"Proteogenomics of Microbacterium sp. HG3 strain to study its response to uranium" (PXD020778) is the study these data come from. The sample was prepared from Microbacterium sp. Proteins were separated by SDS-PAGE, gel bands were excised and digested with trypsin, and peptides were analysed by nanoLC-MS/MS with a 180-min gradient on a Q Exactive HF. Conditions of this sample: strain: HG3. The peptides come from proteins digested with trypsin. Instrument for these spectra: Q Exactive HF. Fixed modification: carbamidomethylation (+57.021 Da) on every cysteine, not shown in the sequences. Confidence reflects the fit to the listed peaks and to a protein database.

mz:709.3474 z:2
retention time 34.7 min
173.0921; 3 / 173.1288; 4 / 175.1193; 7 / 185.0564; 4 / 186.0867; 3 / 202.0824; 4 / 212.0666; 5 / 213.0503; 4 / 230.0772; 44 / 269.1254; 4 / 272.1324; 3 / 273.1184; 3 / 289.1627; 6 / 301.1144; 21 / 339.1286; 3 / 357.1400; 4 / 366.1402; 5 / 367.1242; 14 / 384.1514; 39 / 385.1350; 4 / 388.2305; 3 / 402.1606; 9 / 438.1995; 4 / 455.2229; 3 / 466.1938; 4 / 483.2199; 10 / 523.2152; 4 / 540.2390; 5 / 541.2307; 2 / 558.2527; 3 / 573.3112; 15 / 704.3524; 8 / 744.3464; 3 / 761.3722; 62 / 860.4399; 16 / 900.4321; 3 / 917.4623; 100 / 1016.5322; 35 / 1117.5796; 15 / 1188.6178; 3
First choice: DNATVGVGMGQVNR
Reliability: high, 99%
Precursor mass error: +1.6 ppm
Protein match: Bifunctional phosphoribosylaminoimidazolecarboxamide formyltransferase/IMP cyclohydrolase (purH, A0ACD4B8Z2)
Location: 446-459
Neutral mass: 1416.680 Da
Fragment annotation: 173.0921 is AT internal, 175.1193 is y1, 186.0867 is NA internal, 202.0824 is a2, 212.0666 is b2-H2O, 213.0503 is b2-NH3, 230.0772 is b2, 272.1324 is y2-NH3, 273.1184 is a3, 289.1627 is y2, 301.1144 is b3, 384.1514 is b4-H2O, 385.1350 is b4-NH3, 388.2305 is y3, 402.1606 is b4, 483.2199 is b5-H2O, 540.2390 is b6-H2O, 541.2307 is b6-NH3, 558.2527 is b6, 573.3112 is y5, 704.3524 is y6, 744.3464 is y7-NH3, 761.3722 is y7, 860.4399 is y8, 900.4321 is y9-NH3, 917.4623 is y9, 1016.5322 is y10, 1117.5796 is y11, 1188.6178 is y12